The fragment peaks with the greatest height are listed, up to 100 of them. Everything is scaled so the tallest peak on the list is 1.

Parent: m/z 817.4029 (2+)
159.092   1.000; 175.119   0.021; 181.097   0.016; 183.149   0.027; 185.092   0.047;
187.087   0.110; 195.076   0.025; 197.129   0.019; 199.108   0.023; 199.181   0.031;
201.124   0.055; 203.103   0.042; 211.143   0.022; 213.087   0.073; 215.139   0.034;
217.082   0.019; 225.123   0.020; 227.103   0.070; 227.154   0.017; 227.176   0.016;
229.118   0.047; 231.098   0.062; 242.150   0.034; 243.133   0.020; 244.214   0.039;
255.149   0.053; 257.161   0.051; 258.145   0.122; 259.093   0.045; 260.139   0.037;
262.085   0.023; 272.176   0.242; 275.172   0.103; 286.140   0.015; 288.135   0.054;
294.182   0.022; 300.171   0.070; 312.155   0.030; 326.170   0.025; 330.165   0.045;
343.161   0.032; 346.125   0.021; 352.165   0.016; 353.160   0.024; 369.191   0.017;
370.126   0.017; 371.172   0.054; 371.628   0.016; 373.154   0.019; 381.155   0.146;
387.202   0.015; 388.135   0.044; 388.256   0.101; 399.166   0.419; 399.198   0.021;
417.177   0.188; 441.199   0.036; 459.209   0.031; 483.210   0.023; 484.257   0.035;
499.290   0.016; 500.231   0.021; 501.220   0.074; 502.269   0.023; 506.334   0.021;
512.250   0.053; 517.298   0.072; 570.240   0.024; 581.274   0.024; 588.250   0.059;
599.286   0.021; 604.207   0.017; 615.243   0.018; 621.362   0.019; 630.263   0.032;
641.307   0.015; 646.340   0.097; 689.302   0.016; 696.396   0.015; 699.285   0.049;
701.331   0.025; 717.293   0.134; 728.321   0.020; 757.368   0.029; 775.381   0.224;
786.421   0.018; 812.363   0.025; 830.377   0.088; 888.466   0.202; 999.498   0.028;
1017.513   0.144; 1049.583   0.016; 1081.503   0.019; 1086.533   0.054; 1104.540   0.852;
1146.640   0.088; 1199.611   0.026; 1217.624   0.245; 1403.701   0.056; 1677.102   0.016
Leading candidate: ETWISEIEEEIQK (confidence 0.99)
Modifications: none
Chemical formula: C72H112N16O27
Mass error: +1.8 ppm
Bond coverage: 10 of 12
Measured neutral mass: 1632.791 Da
Identified fragments:
  159.092 imm(W)
  201.124 internal IS
  203.103 a_2
  213.087 b_2-H2O
  215.139 internal EI-CO
  217.082 internal SE
  225.123 internal EI-H2O
  231.098 b_2
  242.150 internal IQ
  243.133 internal EI
  257.161 y_2-H2O
  258.145 y_2-NH3
  259.093 internal EE
  260.139 internal TW-CO
  272.176 internal WI-CO
  275.172 y_2
  288.135 internal TW
  300.171 internal WI
  312.155 internal ISE-H2O
  330.165 internal ISE
  369.191 internal WIS-H2O
  370.126 internal EEE-H2O
  387.202 internal WIS
  388.135 internal EEE
  388.256 y_3
  399.166 b_3-H2O
  417.177 b_3
  459.209 internal SEIE
  499.290 y_4-H2O
  500.231 internal EEIQ
  501.220 internal EIEE
  512.250 b_4-H2O
  517.298 y_4
  599.286 b_5-H2O
  646.340 y_5
  728.321 b_6-H2O
  757.368 y_6-H2O
  775.381 y_6
  888.466 y_7
  999.498 y_8-H2O
  1017.513 y_8
  1086.533 y_9-H2O
  1104.540 y_9
  1199.611 y_10-H2O
  1217.624 y_10
  1403.701 y_11

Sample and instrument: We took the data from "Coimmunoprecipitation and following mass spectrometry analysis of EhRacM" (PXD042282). Species sampled: Entamoeba histolytica HM-1:IMSS. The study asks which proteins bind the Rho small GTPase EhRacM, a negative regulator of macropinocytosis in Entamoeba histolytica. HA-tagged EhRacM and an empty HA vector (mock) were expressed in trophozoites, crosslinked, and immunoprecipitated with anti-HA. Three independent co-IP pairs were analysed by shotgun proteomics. Enzyme: trypsin. For these measurements the instrument was Orbitrap Fusion Lumos.